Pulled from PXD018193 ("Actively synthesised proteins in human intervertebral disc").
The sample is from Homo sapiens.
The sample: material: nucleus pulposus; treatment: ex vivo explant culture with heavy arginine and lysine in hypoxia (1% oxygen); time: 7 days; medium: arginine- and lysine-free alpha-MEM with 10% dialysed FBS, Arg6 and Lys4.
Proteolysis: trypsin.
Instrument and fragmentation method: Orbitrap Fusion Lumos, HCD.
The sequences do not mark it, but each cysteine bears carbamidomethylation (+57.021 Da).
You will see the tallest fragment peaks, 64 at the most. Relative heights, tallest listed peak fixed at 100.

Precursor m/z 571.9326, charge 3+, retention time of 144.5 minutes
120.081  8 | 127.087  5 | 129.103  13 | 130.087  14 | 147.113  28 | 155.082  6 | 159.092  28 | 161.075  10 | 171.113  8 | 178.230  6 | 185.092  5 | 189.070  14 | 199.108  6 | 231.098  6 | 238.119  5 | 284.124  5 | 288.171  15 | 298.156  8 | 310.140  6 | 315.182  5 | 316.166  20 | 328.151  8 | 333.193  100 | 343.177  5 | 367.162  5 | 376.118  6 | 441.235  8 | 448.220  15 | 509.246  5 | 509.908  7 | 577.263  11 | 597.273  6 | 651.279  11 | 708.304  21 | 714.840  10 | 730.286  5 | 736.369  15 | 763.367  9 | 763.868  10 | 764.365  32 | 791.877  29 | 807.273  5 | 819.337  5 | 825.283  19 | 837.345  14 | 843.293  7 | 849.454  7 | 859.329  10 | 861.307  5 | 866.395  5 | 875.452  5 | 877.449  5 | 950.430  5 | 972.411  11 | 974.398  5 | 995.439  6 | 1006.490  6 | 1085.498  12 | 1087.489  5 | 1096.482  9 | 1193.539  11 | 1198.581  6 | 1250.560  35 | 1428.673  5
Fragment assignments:
- y1, 147.113
- y2, 333.193
- y3, 448.220
- y4, 577.263
- y5, 708.304
- y6, 837.345
- y7, 950.430
- y11, 1428.673
- y11++, 714.840
- y12++, 763.367
- y12+++, 509.246
- y13++, 791.877
- b2, 189.070
- b6, 651.279
- b7, 764.365
- b8, 877.449
- b9, 1006.490
- y1-H2O, 129.103
- y1-NH3, 130.087
- y2-H2O, 315.182
- y2-NH3, 316.166
- y6-H2O, 819.337
- a2, 161.075
- a7, 736.369
- a8, 849.454
- int. GP-CO, 127.087
- int. GP, 155.082
- int. PT-CO, 171.113
- int. PT, 199.108
- int. MED, 376.118
- Imm-W, 159.092
- y12++ isotope, 763.868
Putative peptide: MGPTELLIEMEDWK, carrying a sodium ion in place of a proton (+21.982 Da) at an undetermined site
How sure: probable
Alternative assignments: none in contention
Source protein: Fibrinogen beta chain (FGB, P02675)
Position in protein: 335-348